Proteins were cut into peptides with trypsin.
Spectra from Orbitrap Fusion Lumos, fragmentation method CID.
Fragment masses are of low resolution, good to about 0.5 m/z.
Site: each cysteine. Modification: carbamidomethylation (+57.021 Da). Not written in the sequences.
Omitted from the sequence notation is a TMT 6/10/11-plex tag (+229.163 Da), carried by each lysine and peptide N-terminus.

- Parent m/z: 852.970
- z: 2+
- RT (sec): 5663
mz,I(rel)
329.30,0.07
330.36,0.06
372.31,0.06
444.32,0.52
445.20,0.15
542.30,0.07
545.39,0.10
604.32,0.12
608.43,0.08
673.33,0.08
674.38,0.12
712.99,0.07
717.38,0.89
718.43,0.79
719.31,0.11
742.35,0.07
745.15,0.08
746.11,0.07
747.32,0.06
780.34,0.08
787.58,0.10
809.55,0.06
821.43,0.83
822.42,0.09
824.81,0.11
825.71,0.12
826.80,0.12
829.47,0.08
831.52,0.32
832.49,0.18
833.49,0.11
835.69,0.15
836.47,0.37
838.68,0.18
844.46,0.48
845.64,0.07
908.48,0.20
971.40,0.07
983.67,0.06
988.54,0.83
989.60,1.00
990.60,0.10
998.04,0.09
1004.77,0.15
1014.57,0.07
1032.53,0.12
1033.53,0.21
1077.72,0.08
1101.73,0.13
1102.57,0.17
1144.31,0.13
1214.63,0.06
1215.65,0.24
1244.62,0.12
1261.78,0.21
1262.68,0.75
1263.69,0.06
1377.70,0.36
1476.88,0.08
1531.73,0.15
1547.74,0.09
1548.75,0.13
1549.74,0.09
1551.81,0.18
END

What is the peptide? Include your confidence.
* VDTQSLDLLSSAAR, probability 0.99

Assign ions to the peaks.
329.30  b1+
444.32  b2+
445.20  b2+ iso1
545.39  b3+
604.32  y6+
673.33  b4+
717.38  y7+
742.35  b5-H2O+
832.49  y8+
833.49  y8+ iso1
844.46  precursor-H2O++
971.40  b7-NH3+
988.54  b7+
1014.57  y10-H2O+
1032.53  y10+
1101.73  b8+
1214.63  b9+
1244.62  y12-NH3+
1261.78  y12+

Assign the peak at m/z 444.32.
m/z 444.32 is assigned as b2+, that is, the first 2 residues (VD), charge 1+.

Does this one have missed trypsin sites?
There are none.

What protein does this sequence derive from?
Prominin-2 (PROM2, Q8N271), residues 590 to 603.